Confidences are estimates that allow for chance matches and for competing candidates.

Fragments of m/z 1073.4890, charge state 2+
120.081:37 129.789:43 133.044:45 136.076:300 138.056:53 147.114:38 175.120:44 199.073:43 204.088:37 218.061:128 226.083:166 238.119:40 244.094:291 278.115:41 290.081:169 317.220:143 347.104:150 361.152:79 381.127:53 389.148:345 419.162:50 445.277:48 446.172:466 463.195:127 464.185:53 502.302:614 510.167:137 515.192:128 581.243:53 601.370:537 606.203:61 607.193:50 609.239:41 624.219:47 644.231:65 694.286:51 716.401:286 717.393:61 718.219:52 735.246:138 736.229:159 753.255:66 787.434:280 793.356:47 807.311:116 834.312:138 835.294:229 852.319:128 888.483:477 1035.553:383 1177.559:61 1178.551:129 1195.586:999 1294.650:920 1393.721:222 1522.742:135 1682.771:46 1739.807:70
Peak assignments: 120.081 F immonium, 133.044 C(cam) immonium, 136.076 Y immonium, 147.114 y1+, 218.061 int GC(+57.02), 226.083 b2-H2O+, 244.094 b2+, 278.115 int NY, 290.081 int C(+57.02)E, 317.220 y3+, 347.104 int GC(+57.02)E, 381.127 int YGC(+57.02), 389.148 b3-H2O+, 445.277 y4+, 446.172 b4-H2O+, 464.185 b4+, 502.302 y5+, 510.167 int YGC(+57.02)E, 601.370 y6+, 606.203 b5-H2O+, 607.193 b5-NH3+, 624.219 b5+, 716.401 y7+, 735.246 b6-H2O+, 736.229 b6-NH3+, 753.255 b6+, 787.434 y8+, 834.312 b7-H2O+, 835.294 b7-NH3+, 852.319 b7+, 888.483 y9+, 1035.553 y10+, 1177.559 y11-H2O+, 1178.551 y11-NH3+, 1195.586 y11+, 1294.650 y12+, 1393.721 y13+, 1739.807 y16+
Sequence: ENYGC(+57.02)EVVC(+57.02)FTADVGQGIK, near certain, 99%
Modified residues: carbamidomethylation on C5 and carbamidomethylation on C9; Chemical formula: C91H140N24O32S2; Mass error: +5.9 ppm; Cleavages seen: 16 of 18; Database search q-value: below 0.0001; Observed mass: 2144.963 Da; Residues the ladder does not order: E1-N2, G17-I18

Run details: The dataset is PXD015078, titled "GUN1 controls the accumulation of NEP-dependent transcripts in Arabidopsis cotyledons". Organism: Arabidopsis thaliana. Sample details: strain: Col-0; genotype: wild type; material: seedlings (cotyledons); treatment: lincomycin; time: 6 days after sowing; extract: soluble protein fraction. Proteolysis: trypsin. The experiment used Q Exactive as its mass spectrometer.